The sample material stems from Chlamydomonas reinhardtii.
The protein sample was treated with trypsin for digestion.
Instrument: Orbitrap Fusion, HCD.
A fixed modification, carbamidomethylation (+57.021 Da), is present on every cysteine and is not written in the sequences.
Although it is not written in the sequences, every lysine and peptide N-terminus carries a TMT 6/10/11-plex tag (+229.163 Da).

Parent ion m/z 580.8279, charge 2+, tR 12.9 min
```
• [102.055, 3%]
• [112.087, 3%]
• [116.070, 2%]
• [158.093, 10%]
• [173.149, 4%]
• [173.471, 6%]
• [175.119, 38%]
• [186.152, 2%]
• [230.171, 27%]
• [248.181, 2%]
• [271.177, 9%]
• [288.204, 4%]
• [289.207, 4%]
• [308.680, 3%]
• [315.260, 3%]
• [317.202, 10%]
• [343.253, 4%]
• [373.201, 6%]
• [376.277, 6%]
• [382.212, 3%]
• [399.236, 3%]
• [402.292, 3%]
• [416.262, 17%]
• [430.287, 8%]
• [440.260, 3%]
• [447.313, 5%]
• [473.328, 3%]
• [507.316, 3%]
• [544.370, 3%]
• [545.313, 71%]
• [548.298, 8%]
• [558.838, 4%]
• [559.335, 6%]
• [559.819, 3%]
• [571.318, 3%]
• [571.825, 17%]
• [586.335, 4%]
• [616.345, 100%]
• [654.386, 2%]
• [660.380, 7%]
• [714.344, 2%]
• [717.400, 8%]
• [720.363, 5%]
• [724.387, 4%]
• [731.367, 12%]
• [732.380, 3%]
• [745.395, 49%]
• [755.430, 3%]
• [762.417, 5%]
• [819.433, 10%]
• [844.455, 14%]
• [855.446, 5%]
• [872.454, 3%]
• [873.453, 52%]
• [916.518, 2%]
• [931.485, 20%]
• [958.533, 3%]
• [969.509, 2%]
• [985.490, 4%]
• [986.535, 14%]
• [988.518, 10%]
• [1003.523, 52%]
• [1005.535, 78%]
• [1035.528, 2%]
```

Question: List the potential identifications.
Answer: SLDAEQIR
Reliability: 0.99
Other contenders: nothing close

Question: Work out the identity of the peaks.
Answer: immonium E = 102.055; immonium R-NH3 = 112.087; y1-NH3 = 158.093; y1 = 175.119; tag ion = 230.171; y2-NH3 = 271.177; y2 = 288.204; a1 = 289.207; b1 = 317.202; y3-NH3 = 399.236; a2 = 402.292; y3 = 416.262; b2 = 430.287; b3 = 545.313; p-H2O²⁺ = 571.825; b4 = 616.345; y6-NH3 = 714.344; a5 = 717.400; y6 = 731.367; b5 = 745.395; y7 = 844.455; b6-H2O = 855.446; b6 = 873.453; b7-NH3 = 969.509; b7 = 986.535

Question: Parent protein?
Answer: Kinesin-like protein (FLA8, A7LGV1), residues 476 to 483 (shared; other genes: 1).

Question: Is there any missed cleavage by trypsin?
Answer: Missed cleavages: none.